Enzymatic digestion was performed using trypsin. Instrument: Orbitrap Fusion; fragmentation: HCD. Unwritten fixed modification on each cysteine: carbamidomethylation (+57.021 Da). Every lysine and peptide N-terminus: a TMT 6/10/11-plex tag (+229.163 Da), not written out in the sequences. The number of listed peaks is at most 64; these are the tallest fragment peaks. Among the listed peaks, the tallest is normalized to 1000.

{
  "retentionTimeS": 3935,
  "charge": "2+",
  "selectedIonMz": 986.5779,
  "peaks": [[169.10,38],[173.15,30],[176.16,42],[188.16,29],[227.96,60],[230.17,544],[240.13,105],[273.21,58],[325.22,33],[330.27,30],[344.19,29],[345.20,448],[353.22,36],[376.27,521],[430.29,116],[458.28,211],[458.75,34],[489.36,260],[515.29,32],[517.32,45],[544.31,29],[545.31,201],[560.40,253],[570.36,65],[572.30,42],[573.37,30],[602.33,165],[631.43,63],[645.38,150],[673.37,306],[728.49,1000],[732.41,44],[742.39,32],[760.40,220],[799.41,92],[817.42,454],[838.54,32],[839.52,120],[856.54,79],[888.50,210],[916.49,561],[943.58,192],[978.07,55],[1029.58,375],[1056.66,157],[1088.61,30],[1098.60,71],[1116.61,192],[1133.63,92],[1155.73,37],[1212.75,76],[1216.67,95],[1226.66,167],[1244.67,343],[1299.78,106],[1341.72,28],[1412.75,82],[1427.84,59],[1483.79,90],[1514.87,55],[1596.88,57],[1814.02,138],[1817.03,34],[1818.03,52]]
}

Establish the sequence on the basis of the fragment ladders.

From precursor m/z 986.5779 and charge 2+, the neutral mass comes to 1971.141 Da.

y series | from C-terminus | start H2O + H+ (19.018):
y1 376.27: +357.25 = K(+229.16)
y2 489.36: +113.09 = L/I
y3 560.40: +71.04 = A
y4 631.43: +71.03 = A
y5 728.49: +97.06 = P
y6 856.54: +128.05 = Q
y7 943.58: +87.04 = S
y8 1056.66: +113.08 = L/I
y9 1155.73: +99.07 = V
y10 1212.75: +57.02 = G
y11 1299.78: +87.03 = S
y? 1427.84: +128.06 = a gap consistent with Q, or A + G
y? 1514.87: +87.03 = S
Whole peptide (MH+) minus the last y ion: 457.28 = a gap consistent with D + L/I, or E + V, after taking off the terminal +229.16

Reading from the N-terminal end, the b series starts at a proton (1.007):
b1 345.20: +344.19 = D with the terminal +229.16
b2 458.28: +113.08 = L/I
b3 545.31: +87.03 = S
b4 602.33: +57.02 = G
b5 673.37: +71.04 = A
b6 760.40: +87.03 = S
b7 817.42: +57.02 = G
b8 916.49: +99.07 = V
b9 1029.58: +113.09 = L/I
b10 1116.61: +87.03 = S
b11 1244.67: +128.06 = Q
b12 1341.72: +97.05 = P
b13 1412.75: +71.03 = A
b14 1483.79: +71.04 = A
b15 1596.88: +113.09 = L/I
Delta (MH+ - H2O - last b): 357.26 = K(+229.16)

The assignment is DLSGASGVLSQPAAIK, and calculation gives its mass as 1971.141 Da. Telling L from I takes more than these masses.

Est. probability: 99%
Peak labels:
  169.10 int(PA)
  230.17 whole tag
  240.13 int(PAA)
  345.20 b1+
  353.22 int(PAAI)
  376.27 y1+
  430.29 a2+
  458.28 b2+
  489.36 y2+
  517.32 a3+
  545.31 b3+
  560.40 y3+
  602.33 b4+
  631.43 y4+
  645.38 a5+
  673.37 b5+
  728.49 y5+
  732.41 a6+
  742.39 b6-H2O+
  760.40 b6+
  799.41 b7-H2O+
  817.42 b7+
  839.52 y6-NH3+
  856.54 y6+
  888.50 a8+
  916.49 b8+
  943.58 y7+
  978.07 parent-NH3++
  1029.58 b9+
  1056.66 y8+
  1088.61 a10+
  1098.60 b10-H2O+
  1116.61 b10+
  1155.73 y9+
  1212.75 y10+
  1216.67 a11+
  1226.66 b11-H2O+
  1244.67 b11+
  1299.78 y11+
  1341.72 b12+
  1412.75 b13+
  1427.84 y13+
  1483.79 b14+
  1514.87 y14+
  1596.88 b15+